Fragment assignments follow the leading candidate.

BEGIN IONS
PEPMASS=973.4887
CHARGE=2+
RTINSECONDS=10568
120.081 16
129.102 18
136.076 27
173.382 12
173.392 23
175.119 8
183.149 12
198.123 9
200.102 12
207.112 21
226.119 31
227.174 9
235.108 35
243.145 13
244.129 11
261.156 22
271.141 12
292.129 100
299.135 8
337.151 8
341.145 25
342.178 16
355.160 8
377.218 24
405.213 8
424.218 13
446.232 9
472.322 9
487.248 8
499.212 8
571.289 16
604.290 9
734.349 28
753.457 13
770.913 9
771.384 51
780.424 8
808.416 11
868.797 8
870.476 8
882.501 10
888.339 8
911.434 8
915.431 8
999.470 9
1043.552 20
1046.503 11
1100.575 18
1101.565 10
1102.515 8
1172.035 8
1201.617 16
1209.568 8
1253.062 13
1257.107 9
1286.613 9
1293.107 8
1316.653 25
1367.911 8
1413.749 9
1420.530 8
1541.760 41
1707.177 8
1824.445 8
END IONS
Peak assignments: 261.16 is y2; 424.22 is y3; 571.29 is y4; 734.35 is y5; 1043.55 is y8; 1100.58 is y9; 1201.62 is y10; 1316.65 is y11; 1541.76 is y13; 771.38 is y13^2+; 235.11 is b2; 292.13 is b3; 405.21 is b4; 129.10 is y1-H2O; 243.15 is y2-H2O; 244.13 is y2-NH3; 207.11 is a2; 377.22 is a4; 198.12 is internal PQ-CO; 226.12 is internal PQ; 341.15 is internal PQD; 499.21 is internal PQDTG; 120.08 is imm(F); 136.08 is imm(Y)
Match: AYGLPQDTGPLVYFYNK 99%
Modifications: none
Molecular formula: C93H132N20O26
Calculated mass: 1944.9622 Da
Mass error: +0.4 ppm
Bonds covered: 11 of 16
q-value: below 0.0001
Order taken from the database: A1-Y2, P5-Q6, P10-V12, N16-K17

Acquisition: Label-free metaproteomics of stool microbes from healthy volunteers and ulcerative colitis patients, run in parallel with 16S rRNA sequencing, to find proteins differing between the groups. A subset of samples was also enriched with a biotinylated fluorophosphonate probe to profile active serine hydrolases. Sample conditions: organism: human gut microbiota; material: fecal microbes (stool). Digestion of the proteins employed trypsin. Spectra were recorded on Orbitrap Fusion using HCD fragmentation.